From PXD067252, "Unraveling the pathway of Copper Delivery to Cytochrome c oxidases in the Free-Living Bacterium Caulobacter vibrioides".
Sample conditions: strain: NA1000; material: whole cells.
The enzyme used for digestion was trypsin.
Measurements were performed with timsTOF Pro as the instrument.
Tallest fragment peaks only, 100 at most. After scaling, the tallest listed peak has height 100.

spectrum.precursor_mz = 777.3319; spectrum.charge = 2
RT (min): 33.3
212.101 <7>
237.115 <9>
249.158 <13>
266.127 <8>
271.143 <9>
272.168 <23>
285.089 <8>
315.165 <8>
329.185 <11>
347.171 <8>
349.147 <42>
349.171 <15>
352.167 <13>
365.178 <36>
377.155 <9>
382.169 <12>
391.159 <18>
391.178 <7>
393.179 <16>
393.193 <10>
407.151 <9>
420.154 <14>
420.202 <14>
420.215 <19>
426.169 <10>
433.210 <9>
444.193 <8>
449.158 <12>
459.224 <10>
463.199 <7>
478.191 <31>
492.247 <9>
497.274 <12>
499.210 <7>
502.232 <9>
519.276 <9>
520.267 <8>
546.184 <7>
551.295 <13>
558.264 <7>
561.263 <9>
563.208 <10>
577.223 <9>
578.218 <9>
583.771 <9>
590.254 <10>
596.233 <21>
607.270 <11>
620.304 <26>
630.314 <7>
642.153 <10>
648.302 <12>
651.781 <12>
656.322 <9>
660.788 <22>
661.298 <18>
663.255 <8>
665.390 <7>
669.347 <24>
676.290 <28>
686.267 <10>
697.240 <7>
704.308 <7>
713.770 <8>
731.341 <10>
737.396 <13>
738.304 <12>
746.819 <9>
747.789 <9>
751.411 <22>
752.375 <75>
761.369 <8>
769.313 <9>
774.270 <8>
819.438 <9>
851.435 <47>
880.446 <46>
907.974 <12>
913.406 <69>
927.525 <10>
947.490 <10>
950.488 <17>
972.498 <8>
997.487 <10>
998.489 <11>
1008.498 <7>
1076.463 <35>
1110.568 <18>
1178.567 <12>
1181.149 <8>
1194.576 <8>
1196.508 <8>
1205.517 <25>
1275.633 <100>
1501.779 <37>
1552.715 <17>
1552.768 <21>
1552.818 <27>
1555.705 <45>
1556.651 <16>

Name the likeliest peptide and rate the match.
SFNEYC(cam)SFVASDK - firm, 99%

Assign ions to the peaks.
913.406: y8, 349.147: b3, 1076.463: y9, 478.191: b4, 1205.517: b10, 420.215: y4, 349.171: y3, 651.781: y11-NH3++, 519.276: y5

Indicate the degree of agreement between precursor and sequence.
The calculated value is m/z 777.3325, and the resulting error is -0.7 ppm.

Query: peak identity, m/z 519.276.
The ion observed at m/z 519.276 is y5. It represents the last 5 residues (VASDK), charge 1+.

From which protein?
Chemotaxis protein methyltransferase (CCNA_00444, A0A0H3C6W0), residues 65 to 77.